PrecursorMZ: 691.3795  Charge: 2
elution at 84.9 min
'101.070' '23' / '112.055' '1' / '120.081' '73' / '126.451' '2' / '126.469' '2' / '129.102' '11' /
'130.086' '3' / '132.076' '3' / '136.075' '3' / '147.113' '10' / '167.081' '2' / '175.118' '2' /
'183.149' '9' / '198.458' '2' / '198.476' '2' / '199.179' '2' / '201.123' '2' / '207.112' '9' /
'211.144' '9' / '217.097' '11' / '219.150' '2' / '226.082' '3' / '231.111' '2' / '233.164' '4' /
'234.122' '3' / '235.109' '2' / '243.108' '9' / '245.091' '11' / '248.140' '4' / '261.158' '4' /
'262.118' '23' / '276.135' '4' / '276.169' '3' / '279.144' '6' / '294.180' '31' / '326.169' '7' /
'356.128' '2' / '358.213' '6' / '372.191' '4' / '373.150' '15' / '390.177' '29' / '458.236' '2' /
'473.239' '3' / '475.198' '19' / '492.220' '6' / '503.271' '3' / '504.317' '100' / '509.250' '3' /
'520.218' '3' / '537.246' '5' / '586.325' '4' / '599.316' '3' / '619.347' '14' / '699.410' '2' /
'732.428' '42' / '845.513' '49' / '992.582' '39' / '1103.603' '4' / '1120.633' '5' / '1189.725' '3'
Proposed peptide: FNQFILDPIFK
Conf.: 0.99
Modifications: none
Elemental formula: C69H100N14O16
Calculated mass: 1380.7442 Da
Share of listed intensity explained: 84%
Bonds covered: 8 of 10
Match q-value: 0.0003
Protein's organism: Sordaria macrospora
Explained peaks: {"y4": 504.317, "imm(F)": 120.081, "y7": 845.513, "y6": 732.428, "y8": 992.582, "y2": 294.180, "b3": 390.177, "b2": 262.118, "imm(Q)": 101.070, "b3-NH3": 373.150, "y5": 619.347, "y1-H2O": 129.102, "b2-NH3": 245.091, "y1": 147.113, "NQ internal": 243.108, "PI-CO internal": 183.149, "PI internal": 211.144, "LDP internal": 326.169, "PIF internal": 358.213, "y9": 1120.633, "b4": 537.246, "FI-CO internal": 233.164, "FI internal": 261.158, "y9-NH3": 1103.603, "QF-CO internal": 248.140, "QF internal": 276.135, "y1-NH3": 130.086, "y2-H2O": 276.169, "b4-NH3": 520.218, "DPIF internal": 473.239, "a2": 234.122, "a4": 509.250}

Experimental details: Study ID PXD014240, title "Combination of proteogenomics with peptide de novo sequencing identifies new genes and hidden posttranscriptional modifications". Sample: Sordaria macrospora. The sample: strain: R19027 (wild type); genotype: wild type; genome: PRJNA391581; material: mycelium; time: 7 days; medium: BMM liquid medium; method: trypsin digestion, pH 8. Protease used: trypsin.